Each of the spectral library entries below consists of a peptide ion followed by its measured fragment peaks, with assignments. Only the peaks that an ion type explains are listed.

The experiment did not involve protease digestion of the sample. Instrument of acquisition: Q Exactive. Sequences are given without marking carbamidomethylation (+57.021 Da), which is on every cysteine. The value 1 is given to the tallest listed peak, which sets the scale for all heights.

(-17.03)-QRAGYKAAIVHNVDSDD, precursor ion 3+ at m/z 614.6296
175.072 0.273 (internal-DS-CO)
185.056 0.124 (internal-DS-H2O)
186.124 0.203 (internal-NV-CO)
203.066 0.521 (internal-DS)
214.119 0.119 (internal-NV)
231.061 0.121 (y2-H2O)
237.135 0.225 (internal-VH)
249.072 0.718 (y2)
252.110 0.451 (internal-HN)
268.141 0.232 (b2)
318.094 0.126 (y3-H2O)
351.178 0.119 (internal-VHN)
370.696 0.581 (b7-H2O++)
379.172 0.192 (b4-NH3)
379.701 0.794 (b7++)
415.220 0.327 (b8++)
466.206 0.373 (internal-HNVD)
531.268 0.678 (a5)
559.262 0.804 (b5)
589.826 0.807 (b11++)
646.846 1.000 (b12++)
687.359 0.646 (b6)
696.377 0.442 (b13++)
753.894 0.764 (b14++)
788.904 0.277 (b15-NH3++)
829.430 0.351 (b8)
854.920 0.429 (b16++)
900.361 0.122 (y8)
942.514 0.217 (b9)
1013.589 0.203 (a10)
1041.582 0.608 (b10)
1084.486 0.182 (y10)
Probability correct: 0.99

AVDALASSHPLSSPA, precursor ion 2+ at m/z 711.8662
143.118 0.452 (a2)
157.097 0.052 (internal-SP-CO)
157.134 0.051 (internal-AL-CO)
171.113 0.290 (b2)
183.150 0.067 (internal-PL-CO)
185.093 0.067 (internal-SP)
185.129 0.062 (internal-AL)
187.071 0.088 (internal-DA)
187.108 1.000 (y2)
211.144 0.085 (internal-PL)
235.119 0.052 (internal-HP)
256.166 0.065 (internal-ALA)
274.140 0.141 (y3)
286.140 0.669 (b3)
298.176 0.049 (internal-PLS)
300.156 0.212 (internal-DAL)
312.130 0.083 (internal-SSH)
329.182 0.137 (a4)
357.177 0.381 (b4)
371.193 0.244 (internal-DALA)
383.167 0.121 (internal-ASSH)
385.209 0.119 (internal-PLSS)
442.266 0.069 (a5)
470.261 0.091 (b5)
541.300 0.054 (b6)
571.309 0.414 (y6)
708.367 0.069 (y7)
795.400 0.105 (y8)
824.431 0.055 (a9)
834.410 0.109 (b9-H2O)
852.423 0.080 (b9)
882.432 0.216 (y9)
935.458 0.053 (y10-H2O)
953.470 0.450 (y10)
1062.554 0.056 (b11)
1066.556 0.151 (y11)
1131.582 0.052 (b12-H2O)
1137.590 0.071 (y12)
1149.590 0.078 (b12)
1218.611 0.121 (b13-H2O)
1236.622 0.091 (b13)
1252.624 0.141 (y13)
Probability correct: 0.99

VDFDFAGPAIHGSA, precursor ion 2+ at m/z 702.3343
169.097 0.186 (internal-PA)
187.108 0.213 (a2)
191.118 0.078 (internal-FA-CO)
195.088 0.250 (internal-HG)
215.103 0.390 (b2)
219.113 0.070 (internal-FA)
226.118 0.072 (internal-AGP)
235.108 0.377 (internal-DF-CO)
251.151 0.075 (internal-IH)
263.103 0.506 (internal-DF)
282.120 0.079 (internal-HGS)
297.156 0.079 (internal-AGPA)
334.140 0.106 (internal-DFA)
353.157 0.201 (y4-H2O)
362.172 0.084 (b3)
371.168 1.000 (y4)
378.130 0.452 (internal-DFD)
410.171 0.166 (internal-FDF)
419.240 0.059 (internal-PAIH)
459.188 0.072 (b4-H2O)
476.262 0.264 (internal-PAIHG)
477.198 0.243 (b4)
484.252 0.177 (y5)
525.198 0.070 (internal-DFDF)
652.342 0.398 (y7)
691.352 0.137 (y8-H2O)
709.363 0.825 (y8)
780.400 0.532 (y9)
927.468 0.360 (y10)
1042.494 0.213 (y11)
1189.562 0.080 (y12)
1304.593 0.085 (y13)
Probability correct: 0.99

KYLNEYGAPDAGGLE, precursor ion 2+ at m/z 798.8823
148.061 0.450 (y1)
228.134 0.172 (internal-GGL)
244.093 0.075 (internal-DAG)
261.145 0.367 (y2)
284.124 0.278 (internal-APD)
299.171 0.078 (internal-AGGL)
341.145 0.171 (internal-GAPD)
357.178 0.131 (y4-H2O)
375.187 0.077 (y4)
398.168 0.265 (internal-PDAGG)
511.252 0.225 (internal-PDAGGL)
520.240 0.138 (internal-YLNE)
648.337 0.071 (b5)
658.305 0.751 (y7)
811.401 0.216 (b6)
868.419 0.169 (b7)
911.466 0.086 (a8)
921.453 0.170 (b8-H2O)
939.461 1.000 (b8)
1151.535 0.168 (b10)
1336.621 0.710 (b13)
Probability correct: 0.99

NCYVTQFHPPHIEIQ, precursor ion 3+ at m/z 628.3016
147.077 0.797 (y1)
243.134 0.198 (y2-NH3)
258.055 0.132 (b2-NH3)
260.161 0.427 (y2)
275.081 0.546 (b2)
438.145 0.321 (b3)
445.257 0.167 (internal-PPHI)
514.243 0.156 (internal-TQFH)
574.299 0.792 (internal-PPHIE)
673.847 0.224 (y11++)
687.385 0.284 (internal-PPHIEI)
833.452 1.000 (y7)
Probability correct: 0.99

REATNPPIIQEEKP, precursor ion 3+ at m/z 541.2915
183.150 0.036 (internal-PI-CO)
211.144 0.022 (internal-PI)
220.616 0.016 (b4-H2O++)
226.155 0.020 (y2-H2O)
240.098 0.016 (internal-QE-H2O)
242.150 0.045 (internal-IQ)
244.166 0.042 (y2)
258.109 0.034 (internal-QE)
277.638 0.015 (b5-H2O++)
308.197 0.025 (internal-PPI)
324.229 0.016 (internal-PII)
326.656 0.021 (b6-NH3++)
335.169 0.054 (b6++)
357.188 0.027 (b3)
369.141 0.017 (internal-QEE-H2O)
369.177 0.018 (internal-EEK-H2O)
371.193 0.036 (internal-IQE)
375.182 0.018 (b7-NH3++)
387.151 0.040 (internal-QEE)
387.188 0.022 (internal-EEK)
421.281 0.027 (internal-PPII)
430.242 0.021 (a4)
440.225 0.051 (b4-H2O)
452.286 0.028 (internal-PIIQ)
458.236 0.068 (b4)
477.269 0.022 (y8++)
502.249 0.021 (y4)
515.246 0.020 (internal-QEEK)
525.796 0.057 (y9++)
544.284 0.108 (a5)
549.339 0.022 (internal-PPIIQ)
554.271 0.021 (b5-H2O)
555.252 0.079 (b5-NH3)
572.279 1.000 (b5)
581.330 0.028 (internal-PIIQE)
612.299 0.015 (y5-H2O)
630.308 0.029 (y5)
678.383 0.041 (internal-PPIIQE)
710.373 0.047 (internal-PIIQEE)
743.394 0.077 (y6)
838.469 0.058 (y7-H2O)
851.474 0.048 (a8)
856.479 0.050 (y7)
862.442 0.033 (b8-NH3)
879.469 0.079 (b8)
935.522 0.061 (y8-H2O)
953.531 0.113 (y8)
964.560 0.015 (a9)
992.553 0.022 (b9)
Probability correct: 0.99